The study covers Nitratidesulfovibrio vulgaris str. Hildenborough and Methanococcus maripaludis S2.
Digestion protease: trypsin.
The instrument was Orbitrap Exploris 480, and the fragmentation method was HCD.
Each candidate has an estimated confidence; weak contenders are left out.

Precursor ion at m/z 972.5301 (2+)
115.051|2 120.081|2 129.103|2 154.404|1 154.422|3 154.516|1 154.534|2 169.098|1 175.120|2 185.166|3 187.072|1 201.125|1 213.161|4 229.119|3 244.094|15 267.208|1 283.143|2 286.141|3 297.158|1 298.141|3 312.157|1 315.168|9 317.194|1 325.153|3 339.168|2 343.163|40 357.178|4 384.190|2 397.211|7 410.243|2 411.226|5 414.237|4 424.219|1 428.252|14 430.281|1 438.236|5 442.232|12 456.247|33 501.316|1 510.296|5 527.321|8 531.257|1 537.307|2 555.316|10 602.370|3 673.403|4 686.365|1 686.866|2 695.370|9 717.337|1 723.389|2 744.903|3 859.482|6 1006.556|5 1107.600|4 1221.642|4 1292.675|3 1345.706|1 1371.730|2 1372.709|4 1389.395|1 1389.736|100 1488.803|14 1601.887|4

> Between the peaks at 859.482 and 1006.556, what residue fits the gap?
Gap 147.074: phenylalanine (F), residue mass 147.068.

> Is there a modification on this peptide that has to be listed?
No modification to report.

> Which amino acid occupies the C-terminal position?
R, arginine.

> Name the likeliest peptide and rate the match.
GGEVIVPANTFWATALAAR
Probability correct: 99%

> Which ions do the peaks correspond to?
y13 1389.74, b4 343.16, b5 456.25, b3 244.09, a5 428.25, y14 1488.80, b6 555.32, a4 315.17, y13^2 695.37, a6 527.32, y8 859.48, y9 1006.56, b5-H2O 438.24, int. VI 213.16, y7 673.40, y13-NH3 1372.71, y15 1601.89, y11 1221.64, y10 1107.60, y14^2 744.90, y12 1292.68, b4-H2O 325.15, int. EV 229.12, int. GEV 286.14, y6 602.37, int. VI-CO 185.17, b2 115.05, int. PAN 283.14, b6-H2O 537.31, y13-H2O 1371.73, y1 175.12, immonium F 120.08, int. PANT 384.19, int. PA 169.10, int. PANTF 531.26, y4 430.28, y3 317.19, y5 501.32, y13-H2O^2 686.37, int. EV-CO 201.13, int. PANTFW 717.34, int. GE 187.07

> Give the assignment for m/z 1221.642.
The peak at m/z 1221.642 belongs to y11, i.e. the last 11 residues (NTFWATALAAR), charge 1+.

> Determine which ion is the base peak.
The peak at m/z 1389.736 belongs to y13, i.e. the last 13 residues (PANTFWATALAAR), charge 1+.

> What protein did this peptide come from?
Aminotransferase, DegT/DnrJ/EryC1/StrS family (DVU_3005, Q726V1, Nitratidesulfovibrio vulgaris), residues 68 to 86.